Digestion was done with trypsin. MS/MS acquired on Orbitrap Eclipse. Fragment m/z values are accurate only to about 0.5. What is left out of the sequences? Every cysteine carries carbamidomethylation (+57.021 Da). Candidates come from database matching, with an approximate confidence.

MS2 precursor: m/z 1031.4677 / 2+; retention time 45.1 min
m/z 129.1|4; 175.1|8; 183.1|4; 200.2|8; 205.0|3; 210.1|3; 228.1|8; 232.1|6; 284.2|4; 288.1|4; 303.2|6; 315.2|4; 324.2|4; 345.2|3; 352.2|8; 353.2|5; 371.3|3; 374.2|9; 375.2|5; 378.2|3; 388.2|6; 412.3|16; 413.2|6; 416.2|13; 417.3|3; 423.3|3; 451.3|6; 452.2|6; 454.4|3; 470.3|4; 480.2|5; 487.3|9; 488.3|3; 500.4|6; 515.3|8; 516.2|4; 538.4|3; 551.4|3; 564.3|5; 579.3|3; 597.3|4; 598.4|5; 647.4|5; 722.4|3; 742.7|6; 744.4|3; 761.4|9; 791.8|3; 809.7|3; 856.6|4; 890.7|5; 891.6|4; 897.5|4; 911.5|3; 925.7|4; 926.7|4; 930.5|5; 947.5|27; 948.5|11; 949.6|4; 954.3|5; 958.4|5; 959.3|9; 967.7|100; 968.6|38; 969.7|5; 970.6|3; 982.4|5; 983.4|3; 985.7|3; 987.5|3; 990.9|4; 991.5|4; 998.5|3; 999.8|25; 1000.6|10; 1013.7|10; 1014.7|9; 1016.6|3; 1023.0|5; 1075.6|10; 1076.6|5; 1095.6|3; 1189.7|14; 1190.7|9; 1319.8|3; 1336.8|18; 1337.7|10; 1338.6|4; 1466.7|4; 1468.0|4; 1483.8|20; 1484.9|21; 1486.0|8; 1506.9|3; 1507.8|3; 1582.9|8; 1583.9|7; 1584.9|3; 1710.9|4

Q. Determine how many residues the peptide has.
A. Its length is 19 residues.

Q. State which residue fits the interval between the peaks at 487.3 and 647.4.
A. The two peaks differ by 160.1; this matches cysteine (C) with carbamidomethylation, residue mass 160.0.

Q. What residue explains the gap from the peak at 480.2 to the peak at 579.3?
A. Between the peaks lies a gap of 99.1, matching valine (V), for which the residue mass is 99.1.

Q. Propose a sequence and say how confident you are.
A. M[Oxidation]GM[Oxidation]GAVFFNKGENCIAAGR (almost certain, 99%)

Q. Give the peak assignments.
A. 947.5 (y9); 1484.9 (y13 iso1); 1483.8 (y13); 1336.8 (y12); 1189.7 (y11); 948.5 (y9 iso1); 1075.6 (y10); 1337.7 (y12 iso1); 374.2 (y4); 1190.7 (y11 iso1); 487.3 (y5); 761.4 (y7); 175.1 (y1); 1582.9 (y14); 352.2 (b3); 1583.9 (y14 iso1); 303.2 (y3); 232.1 (y2); 1076.6 (y10 iso1); 647.4 (y6); 930.5 (y9-17); 480.2 (b5); 324.2 (a3); 470.3 (y5-17); 1710.9 (y16); 1466.7 (y13-17); 538.4 (y10^2); 551.4 (a6); 579.3 (b6); 1319.8 (y12-17); 987.5 (b9); 744.4 (y7-17); 488.3 (y5 iso1)

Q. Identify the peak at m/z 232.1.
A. Peak at m/z 232.1, assigned y2: the last 2 residues (GR), charge 1+.

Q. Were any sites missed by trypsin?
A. The enzyme failed to cut after K10, giving a count of 1.